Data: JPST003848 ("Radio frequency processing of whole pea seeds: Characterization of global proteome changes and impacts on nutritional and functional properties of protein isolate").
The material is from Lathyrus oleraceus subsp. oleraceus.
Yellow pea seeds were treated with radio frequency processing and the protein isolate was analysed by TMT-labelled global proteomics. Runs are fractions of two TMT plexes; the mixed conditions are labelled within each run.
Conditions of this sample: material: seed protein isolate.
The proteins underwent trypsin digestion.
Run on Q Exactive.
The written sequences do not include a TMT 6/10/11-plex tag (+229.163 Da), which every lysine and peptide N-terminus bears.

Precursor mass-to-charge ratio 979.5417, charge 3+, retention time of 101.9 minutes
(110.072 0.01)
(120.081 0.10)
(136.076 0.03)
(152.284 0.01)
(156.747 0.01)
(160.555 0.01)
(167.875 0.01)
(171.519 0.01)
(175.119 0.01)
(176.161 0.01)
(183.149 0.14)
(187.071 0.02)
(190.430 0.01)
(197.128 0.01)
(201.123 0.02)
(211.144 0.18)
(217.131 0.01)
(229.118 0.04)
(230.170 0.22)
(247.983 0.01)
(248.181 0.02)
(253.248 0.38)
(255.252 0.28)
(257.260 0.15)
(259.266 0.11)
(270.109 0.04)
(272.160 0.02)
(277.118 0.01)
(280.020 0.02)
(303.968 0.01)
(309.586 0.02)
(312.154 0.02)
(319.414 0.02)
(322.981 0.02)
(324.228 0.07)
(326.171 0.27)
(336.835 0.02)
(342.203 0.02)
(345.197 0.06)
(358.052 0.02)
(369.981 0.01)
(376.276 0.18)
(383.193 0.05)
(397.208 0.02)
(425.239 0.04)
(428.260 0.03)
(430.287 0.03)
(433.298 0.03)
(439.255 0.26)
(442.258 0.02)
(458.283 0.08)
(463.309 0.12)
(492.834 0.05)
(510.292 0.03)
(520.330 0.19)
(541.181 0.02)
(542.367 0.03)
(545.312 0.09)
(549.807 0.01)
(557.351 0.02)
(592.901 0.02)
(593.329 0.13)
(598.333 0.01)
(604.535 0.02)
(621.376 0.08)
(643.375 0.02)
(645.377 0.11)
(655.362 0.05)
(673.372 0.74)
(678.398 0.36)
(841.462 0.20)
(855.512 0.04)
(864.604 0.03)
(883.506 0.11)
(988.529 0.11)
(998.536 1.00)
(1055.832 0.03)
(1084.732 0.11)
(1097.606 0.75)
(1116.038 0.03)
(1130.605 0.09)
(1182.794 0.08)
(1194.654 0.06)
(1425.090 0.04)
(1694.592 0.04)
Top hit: DLSQPIDVPLLDATVAAFYGTGSK
Chance of being right: 99%
Formula: C128[13C]8H216N28[15N]2O41 | Monoisotopic mass: 2935.5948 Da | Precursor mass error: +2.9 ppm | Explained intensity: 74% | Backbone bonds with an ion: 16 of 23 | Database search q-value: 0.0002 | Protein: Exportin-1 (KIW84_073852, A0A9D4VSI0) | Species: Pisum sativum
Fragment assignments:
m/z 120.081: imm F
m/z 136.076: imm Y
m/z 183.149: internal PI-CO
m/z 187.071: internal DA
m/z 197.128: internal VP
m/z 201.123: internal LS
m/z 211.144: internal PI
m/z 229.118: internal ID
m/z 230.170: cleaved tag
m/z 272.160: internal ATV
m/z 312.154: internal DVP
m/z 324.228: internal PLL
m/z 326.171: internal PID
m/z 342.203: internal LLD
m/z 345.197: b1
m/z 376.276: y1
m/z 425.239: internal PIDV
m/z 430.287: a2
m/z 439.255: internal PLLD
m/z 458.283: b2
m/z 463.309: y2
m/z 510.292: internal PLLDA
m/z 520.330: y3
m/z 545.312: b3
m/z 621.376: y4
m/z 645.377: a4
m/z 655.362: b4-H2O
m/z 673.372: b4
m/z 678.398: y5
m/z 841.462: y6
m/z 855.512: a6
m/z 883.506: b6
m/z 988.529: y7
m/z 998.536: b7
m/z 1097.606: b8
m/z 1130.605: y9
m/z 1194.654: b9